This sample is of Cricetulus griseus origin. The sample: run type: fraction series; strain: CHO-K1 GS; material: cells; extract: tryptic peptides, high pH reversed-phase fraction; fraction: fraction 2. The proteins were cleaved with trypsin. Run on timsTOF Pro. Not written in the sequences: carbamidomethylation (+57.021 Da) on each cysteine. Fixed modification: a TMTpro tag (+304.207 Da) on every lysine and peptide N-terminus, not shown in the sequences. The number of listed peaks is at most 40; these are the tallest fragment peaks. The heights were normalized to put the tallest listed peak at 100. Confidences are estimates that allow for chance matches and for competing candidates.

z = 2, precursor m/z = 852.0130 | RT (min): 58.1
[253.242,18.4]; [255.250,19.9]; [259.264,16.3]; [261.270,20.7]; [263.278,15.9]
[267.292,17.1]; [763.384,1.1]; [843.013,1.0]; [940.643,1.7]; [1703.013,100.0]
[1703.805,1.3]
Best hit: VDEDGKK
Confidence: 0.60
Also possible: none of these, probability 0.40
Assigned peaks:
[253.242,18.4] ?; [255.250,19.9] ?; [259.264,16.3] ?; [261.270,20.7] ?; [263.278,15.9] ?
[267.292,17.1] ?; [763.384,1.1] b4; [843.013,1.0] precursor-H2O++; [940.643,1.7] y3; [1703.013,100.0] precursor
[1703.805,1.3] ?